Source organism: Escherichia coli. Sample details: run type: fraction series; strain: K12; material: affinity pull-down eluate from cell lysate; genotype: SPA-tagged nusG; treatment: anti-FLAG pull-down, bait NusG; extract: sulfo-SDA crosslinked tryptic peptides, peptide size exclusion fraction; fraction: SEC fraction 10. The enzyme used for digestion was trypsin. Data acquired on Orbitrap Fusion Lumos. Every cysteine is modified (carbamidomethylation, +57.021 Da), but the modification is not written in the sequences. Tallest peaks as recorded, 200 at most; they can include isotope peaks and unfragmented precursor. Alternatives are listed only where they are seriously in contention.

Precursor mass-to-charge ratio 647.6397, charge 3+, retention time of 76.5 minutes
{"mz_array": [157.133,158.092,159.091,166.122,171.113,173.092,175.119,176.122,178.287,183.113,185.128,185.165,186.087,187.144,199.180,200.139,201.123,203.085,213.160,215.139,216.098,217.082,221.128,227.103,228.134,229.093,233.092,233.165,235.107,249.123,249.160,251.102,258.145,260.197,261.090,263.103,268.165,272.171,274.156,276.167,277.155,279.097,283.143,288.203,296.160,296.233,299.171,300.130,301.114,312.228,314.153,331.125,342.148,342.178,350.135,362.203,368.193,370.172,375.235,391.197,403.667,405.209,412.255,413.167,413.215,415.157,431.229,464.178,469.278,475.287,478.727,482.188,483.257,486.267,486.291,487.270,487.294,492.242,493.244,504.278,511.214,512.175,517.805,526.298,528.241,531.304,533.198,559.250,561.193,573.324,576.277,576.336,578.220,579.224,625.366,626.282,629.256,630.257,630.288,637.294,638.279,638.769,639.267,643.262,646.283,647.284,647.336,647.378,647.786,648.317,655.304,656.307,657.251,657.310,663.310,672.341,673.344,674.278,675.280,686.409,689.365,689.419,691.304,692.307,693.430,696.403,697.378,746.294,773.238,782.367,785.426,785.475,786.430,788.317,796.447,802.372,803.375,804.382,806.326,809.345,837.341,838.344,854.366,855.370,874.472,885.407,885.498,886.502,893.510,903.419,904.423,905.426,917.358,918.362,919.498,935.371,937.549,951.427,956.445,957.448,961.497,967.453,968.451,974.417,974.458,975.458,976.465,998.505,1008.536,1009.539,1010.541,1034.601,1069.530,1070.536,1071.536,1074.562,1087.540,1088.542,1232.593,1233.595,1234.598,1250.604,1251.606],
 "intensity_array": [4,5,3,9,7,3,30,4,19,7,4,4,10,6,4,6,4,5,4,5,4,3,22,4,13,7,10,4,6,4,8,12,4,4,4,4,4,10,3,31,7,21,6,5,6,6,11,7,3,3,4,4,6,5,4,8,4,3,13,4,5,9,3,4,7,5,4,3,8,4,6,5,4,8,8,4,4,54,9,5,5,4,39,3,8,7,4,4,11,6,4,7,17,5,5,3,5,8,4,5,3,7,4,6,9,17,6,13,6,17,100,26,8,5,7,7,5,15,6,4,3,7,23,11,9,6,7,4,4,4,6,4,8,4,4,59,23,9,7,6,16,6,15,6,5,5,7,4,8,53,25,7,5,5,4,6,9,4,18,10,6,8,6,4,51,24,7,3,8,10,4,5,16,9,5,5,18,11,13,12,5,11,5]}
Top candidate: YDANNIYLATFYSETR (very high)
PTMs: none
Calculated monoisotopic mass: 1939.8952 Da
Error: +1.1 ppm
Matched intensity: 60%
Cleavages seen: 14 of 15
Organism: Escherichia coli
Observed mass: 1939.897 Da
Identified fragments:
y1 175.119
y2 276.167
y3 405.209
y4 492.242
y5 655.304
y6 802.372
y7 903.419
y8 974.458
y9 1087.540
y10 1250.604
b2 279.097
b3 350.135
b4 464.178
b5 578.220
b6 691.304
b7 854.366
b8 967.453
y1-NH3 158.092
y5-H2O 637.294
y5-NH3 638.279
y7-H2O 885.407
y8-H2O 956.445
y8-H2O++ 478.727
y9-H2O 1069.530
y10-H2O 1232.593
b2-H2O 261.090
b5-NH3 561.193
b6-NH3 674.278
b7-NH3 837.341
a2 251.102
a6 663.310
internal LA-CO 157.133
internal AT 173.092
internal LA 185.128
internal AN 186.087
internal NI-CO 200.139
internal SE 217.082
internal TF-CO 221.128
internal NI 228.134
internal NN 229.093
internal TF 249.123
internal IY-CO 249.160
internal IY 277.155
internal ANN 300.130
internal DAN 301.114
internal NNI 342.178
internal NIY 391.197
internal ANNI 413.215
internal DANN 415.157
internal NIYL 504.278
y1 13C 176.122
y4 13C 493.244
b5 13C 579.224
y5 13C 656.307
y5 13C2 657.310
b6-NH3 13C 675.280
b6 13C 692.307
y6 13C 803.375
y6 13C2 804.382
b7-NH3 13C 838.344
b7 13C 855.370
y7 13C 904.423
y7 13C2 905.426
y8-H2O 13C 957.448
b8 13C 968.451
y8 13C 975.458
y8 13C2 976.465
y9-H2O 13C 1070.536
y9-H2O 13C2 1071.536
y9 13C 1088.542
y10-H2O 13C 1233.595
y10-H2O 13C2 1234.598
y10 13C 1251.606